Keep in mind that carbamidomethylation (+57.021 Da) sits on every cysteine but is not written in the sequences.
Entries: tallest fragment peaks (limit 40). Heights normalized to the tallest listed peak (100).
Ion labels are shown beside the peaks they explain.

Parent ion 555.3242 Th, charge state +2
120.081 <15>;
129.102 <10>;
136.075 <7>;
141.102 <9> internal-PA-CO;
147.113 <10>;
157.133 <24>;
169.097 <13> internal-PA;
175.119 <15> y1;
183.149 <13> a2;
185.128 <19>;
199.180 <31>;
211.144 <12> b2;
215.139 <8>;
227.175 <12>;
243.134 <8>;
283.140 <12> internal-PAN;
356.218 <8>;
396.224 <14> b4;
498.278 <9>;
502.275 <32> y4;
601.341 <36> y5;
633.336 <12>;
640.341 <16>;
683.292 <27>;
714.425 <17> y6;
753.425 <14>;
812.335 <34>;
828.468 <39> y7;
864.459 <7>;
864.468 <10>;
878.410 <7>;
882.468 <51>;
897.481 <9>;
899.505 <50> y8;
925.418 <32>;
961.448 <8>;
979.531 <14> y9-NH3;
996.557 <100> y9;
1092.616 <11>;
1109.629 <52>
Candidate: LPANLVQAQR, probability 99%
Formula: C48H84N16O14 | Theoretical neutral mass: 1108.6353 Da | Error: -1.3 ppm | Matched intensity: 46% | Bond coverage: 7 of 9 | Neutral mass: 1108.634 Da

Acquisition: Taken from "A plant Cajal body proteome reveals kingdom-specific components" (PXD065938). The sample was prepared from Nicotiana benthamiana. Conditions of this sample: material: leaf nuclear fractions and isolated Cajal bodies; extract: fluorescence-activated sorted nuclei and particles, crosslink reversed; method: label-free, Orbitrap Exploris 480, top20 HCD; pooled peak list. Enzyme: trypsin. Fragment m/z values are singly charged equivalents where a charge could be assigned, and as recorded otherwise.